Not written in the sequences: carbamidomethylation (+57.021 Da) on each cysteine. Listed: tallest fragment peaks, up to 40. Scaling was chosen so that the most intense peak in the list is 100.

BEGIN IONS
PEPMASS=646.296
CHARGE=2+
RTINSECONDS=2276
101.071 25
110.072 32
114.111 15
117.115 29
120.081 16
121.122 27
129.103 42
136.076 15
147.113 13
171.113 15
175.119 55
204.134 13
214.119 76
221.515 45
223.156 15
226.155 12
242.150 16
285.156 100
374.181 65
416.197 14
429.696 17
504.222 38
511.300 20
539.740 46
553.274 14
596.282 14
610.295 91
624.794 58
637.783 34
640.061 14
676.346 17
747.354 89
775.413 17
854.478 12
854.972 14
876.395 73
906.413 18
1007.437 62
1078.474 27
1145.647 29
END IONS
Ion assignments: y1+ +R at 175.119 | y5+ at 553.274 | y6+ +G at 610.295 | y7+ +H at 747.354 | y7++ at 374.181 | y8+ +E at 876.395 | y9+ +M at 1007.437 | y9++ at 504.222 | y10+ +A at 1078.474 | y10++ at 539.740 | y11++ +L at 596.282 | b2+ +[+43.0058]-GL at 214.119 | b3+ +A at 285.156 | b4+ +M at 416.197 | y8-H2O++ at 429.696 | parent-NH3++ at 637.783 | immonium H at 110.072 | immonium Y at 136.076
Top candidate: [+43.0058]-GLAMEHGGSYAR
Reliability: 0.99
Modified residues: carbamylation on the N-terminus
Intensity explained: 64%
Backbone bonds with an ion: 8 of 11
Protein's organism: Homo sapiens
Residues whose order the peaks leave open: G8-A11

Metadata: The material is from Homo sapiens. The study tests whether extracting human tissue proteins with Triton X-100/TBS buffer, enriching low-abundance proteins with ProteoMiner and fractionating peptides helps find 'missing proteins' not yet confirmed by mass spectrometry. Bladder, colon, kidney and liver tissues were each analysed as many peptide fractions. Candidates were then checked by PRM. The sample: material: kidney tissue; method: LC-MS/MS, Q Exactive HF. The peptides result from digestion with trypsin. MS/MS fragmentation: HCD.